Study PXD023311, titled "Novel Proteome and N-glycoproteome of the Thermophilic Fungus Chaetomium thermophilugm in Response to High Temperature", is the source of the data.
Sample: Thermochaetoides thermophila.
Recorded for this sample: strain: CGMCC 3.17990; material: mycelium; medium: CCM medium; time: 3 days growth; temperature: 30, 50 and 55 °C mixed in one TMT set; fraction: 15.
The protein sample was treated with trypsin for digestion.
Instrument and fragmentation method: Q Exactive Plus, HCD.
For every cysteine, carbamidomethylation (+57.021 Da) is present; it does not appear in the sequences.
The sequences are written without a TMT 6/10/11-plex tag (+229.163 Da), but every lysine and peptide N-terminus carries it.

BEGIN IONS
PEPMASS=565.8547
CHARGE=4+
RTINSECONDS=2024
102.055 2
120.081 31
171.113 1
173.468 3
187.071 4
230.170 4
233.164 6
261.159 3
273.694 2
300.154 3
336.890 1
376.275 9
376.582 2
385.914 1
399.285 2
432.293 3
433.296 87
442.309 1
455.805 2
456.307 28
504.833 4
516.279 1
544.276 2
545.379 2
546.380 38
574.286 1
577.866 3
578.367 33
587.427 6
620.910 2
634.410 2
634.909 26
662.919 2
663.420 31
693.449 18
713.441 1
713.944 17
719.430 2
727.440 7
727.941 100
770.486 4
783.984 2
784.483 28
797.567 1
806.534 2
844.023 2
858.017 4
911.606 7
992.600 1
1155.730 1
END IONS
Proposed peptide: KPLNPFLGELFLGK (almost certain)
Mods: only the fixed ones; Elemental formula: C101[13C]12H181N20[15N]3O24; Calculated mass: 2259.3963 Da; Precursor error: -2.9 ppm; Matched intensity: 89%; Cleavages seen: 12 of 13; Species: Chaetomium thermophilum; Order taken from the database: P2-L3
Peak annotations: 727.941 b9^2, 433.296 y2, 546.380 y3, 578.367 b6^2, 663.420 b8^2, 120.081 immonium F, 784.483 b10^2, 456.307 b4^2, 634.909 b7^2, 693.449 y4, 376.275 y1, 911.606 b4, 587.427 b1, 233.164 internal-FL-CO, 504.833 b5^2, 230.170 intact tag, 187.071 internal-GE, 858.017 b11^2, 261.159 internal-FL, 300.154 internal-LGE, 273.694 y3^2, 719.430 b9-NH3^2, 806.534 y5, 102.055 immonium E, 399.285 b3^2, 544.276 internal-PFLGE, 1155.730 b6, 797.567 b3, 171.113 internal-LG, 992.600 y7